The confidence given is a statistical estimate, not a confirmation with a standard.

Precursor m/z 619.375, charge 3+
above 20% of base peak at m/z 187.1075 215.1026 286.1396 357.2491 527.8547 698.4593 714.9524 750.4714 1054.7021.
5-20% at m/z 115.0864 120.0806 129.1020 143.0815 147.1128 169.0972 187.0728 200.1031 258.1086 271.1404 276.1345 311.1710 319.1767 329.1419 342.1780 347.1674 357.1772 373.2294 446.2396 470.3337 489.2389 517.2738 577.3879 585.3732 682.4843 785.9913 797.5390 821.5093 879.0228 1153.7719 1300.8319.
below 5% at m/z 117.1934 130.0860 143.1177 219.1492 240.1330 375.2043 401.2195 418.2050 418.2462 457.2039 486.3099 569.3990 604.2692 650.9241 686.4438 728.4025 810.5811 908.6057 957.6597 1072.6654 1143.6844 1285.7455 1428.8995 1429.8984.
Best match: VDAAAGAFVPFKLVLPLK [confident, 99%]
Chemical formula: C91H146N20O21
Backbone bonds with an ion: 15 of 17
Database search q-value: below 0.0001
Protein: Cell division protein FtsA (Amuc_1101, B2UR42)
Residues: 568-585
Precursor neutral mass: 1855.103 Da
What each peak is: 115.09 [internal AA-28] | 120.08 [imm. F] | 129.10 [y(1)-18] | 130.09 [y(1)-17] | 143.08 [internal AA] | 147.11 [y(1)] | 187.07 [internal DA] | 187.11 [a(2)] | 200.10 [internal AAG] | 215.10 [b(2)] | 258.11 [internal DAA] | 271.14 [internal AAAG] | 276.13 [internal GAF] | 286.14 [b(3)] | 357.18 [b(4)] | 357.25 [y(3)] | 375.20 [internal GAFV] | 470.33 [y(4)] | 486.31 [internal PFKL] | 527.85 [y(9)(2+)] | 569.40 [y(5)] | 577.39 [y(10)(2+)] | 585.37 [internal PFKLV] | 650.92 [y(11)(2+)] | 682.48 [y(6)] | 686.44 [y(12)(2+)] | 698.46 [internal PFKLVL] | 714.95 [y(13)(2+)] | 750.47 [y(14)(2+)] | 785.99 [y(15)(2+)] | 810.58 [y(7)] | 821.51 [y(16)(2+)] | 879.02 [y(17)(2+)] | 1054.70 [y(9)] | 1153.77 [y(10)] | 1300.83 [y(11)] | 1428.90 [y(13)] | 1429.90 [y(13) isotope]

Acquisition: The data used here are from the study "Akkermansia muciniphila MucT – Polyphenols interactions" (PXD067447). Taxonomy: Akkermansia muciniphila ATCC BAA-835. Sample conditions: strain: MucT (ATCC BAA-835); material: cells; medium: basal medium; treatment: vehicle control; time: 21 h. Proteins were subjected to digestion with trypsin. Spectra from Orbitrap Exploris 480, fragmentation method HCD.